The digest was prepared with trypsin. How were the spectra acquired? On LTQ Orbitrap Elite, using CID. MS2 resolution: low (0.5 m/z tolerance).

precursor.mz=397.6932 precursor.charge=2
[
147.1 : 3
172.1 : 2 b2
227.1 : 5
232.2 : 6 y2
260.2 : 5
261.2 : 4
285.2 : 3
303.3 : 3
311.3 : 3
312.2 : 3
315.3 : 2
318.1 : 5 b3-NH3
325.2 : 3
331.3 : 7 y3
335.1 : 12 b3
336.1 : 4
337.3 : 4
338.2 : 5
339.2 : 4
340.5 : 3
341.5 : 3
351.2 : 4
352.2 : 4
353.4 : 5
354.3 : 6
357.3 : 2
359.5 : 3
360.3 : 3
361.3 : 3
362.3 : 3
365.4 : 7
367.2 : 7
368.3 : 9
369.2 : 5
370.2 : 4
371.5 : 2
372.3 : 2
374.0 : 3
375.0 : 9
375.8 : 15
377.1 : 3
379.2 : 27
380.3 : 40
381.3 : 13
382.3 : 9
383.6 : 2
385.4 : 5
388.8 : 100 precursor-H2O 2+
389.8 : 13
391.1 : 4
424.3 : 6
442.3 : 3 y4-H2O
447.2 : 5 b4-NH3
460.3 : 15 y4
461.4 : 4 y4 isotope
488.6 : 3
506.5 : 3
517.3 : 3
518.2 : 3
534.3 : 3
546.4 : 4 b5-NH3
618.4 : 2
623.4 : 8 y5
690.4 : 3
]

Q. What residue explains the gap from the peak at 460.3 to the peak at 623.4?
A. A difference of 163.1 is observed; it matches tyrosine (Y), residue mass 163.1.

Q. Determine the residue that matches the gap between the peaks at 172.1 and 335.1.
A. Gap: 163.0 | Match: tyrosine (Y) | Residue mass: 163.1

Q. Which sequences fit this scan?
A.
#1 NGYEVGR | 0.98

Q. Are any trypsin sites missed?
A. None.